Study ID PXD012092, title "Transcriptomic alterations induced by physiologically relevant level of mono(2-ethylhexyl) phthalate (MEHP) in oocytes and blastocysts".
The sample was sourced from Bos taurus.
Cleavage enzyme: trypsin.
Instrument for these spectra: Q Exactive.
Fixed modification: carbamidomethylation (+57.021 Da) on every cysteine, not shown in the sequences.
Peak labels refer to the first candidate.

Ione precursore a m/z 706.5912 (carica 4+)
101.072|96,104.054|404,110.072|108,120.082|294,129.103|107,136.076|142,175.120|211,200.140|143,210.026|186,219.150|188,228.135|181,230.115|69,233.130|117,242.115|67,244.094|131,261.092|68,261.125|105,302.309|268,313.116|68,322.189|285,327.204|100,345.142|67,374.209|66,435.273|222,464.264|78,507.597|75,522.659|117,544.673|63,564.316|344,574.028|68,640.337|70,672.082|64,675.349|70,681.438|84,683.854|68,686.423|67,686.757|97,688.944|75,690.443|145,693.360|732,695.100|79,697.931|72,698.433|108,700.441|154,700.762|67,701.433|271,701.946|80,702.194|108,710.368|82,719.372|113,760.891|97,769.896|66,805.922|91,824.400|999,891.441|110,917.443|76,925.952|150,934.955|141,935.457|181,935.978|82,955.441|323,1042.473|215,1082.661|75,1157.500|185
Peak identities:
m/z 175.120: y1 +R
m/z 322.189: y2 +F
m/z 435.273: y3 +I
m/z 564.316: y4 +E
m/z 693.360: y5 +E
m/z 824.400: y6 +M
m/z 955.441: y7 +M
m/z 1042.473: y8 +S
m/z 1157.500: y9 +D
m/z 228.135: b2 +NL
m/z 327.204: b3 +V
m/z 464.264: b4 +H
m/z 640.337: b12++
m/z 683.854: b13++ +S
m/z 719.372: b14++ +A
m/z 769.896: b15++ +T
m/z 891.441: b17++ +QD
m/z 934.955: b18++ +S
m/z 675.349: y5-H2O
m/z 710.368: b14-H2O++
m/z 760.891: b15-H2O++
m/z 925.952: b18-H2O++
m/z 200.140: a2
m/z 230.115: int(TQ)
m/z 244.094: int(QD)
m/z 261.092: int(ME)
m/z 345.142: int(TQD)
m/z 101.072: imm Q
m/z 104.054: imm M
m/z 110.072: imm H
m/z 120.082: imm F
m/z 935.457: b18++ isotope
Proposed peptides:
- NLVHSGATKEEISATQDSMMEEIFR [99%]
Modified residues: none
Theoretical neutral mass: 2822.3215 Da
Precursor error: +5.0 ppm
Cleavages seen: 16 of 24
Neutral mass: 2822.336 Da
Stretches of unproven order: N1-L2, S5-I12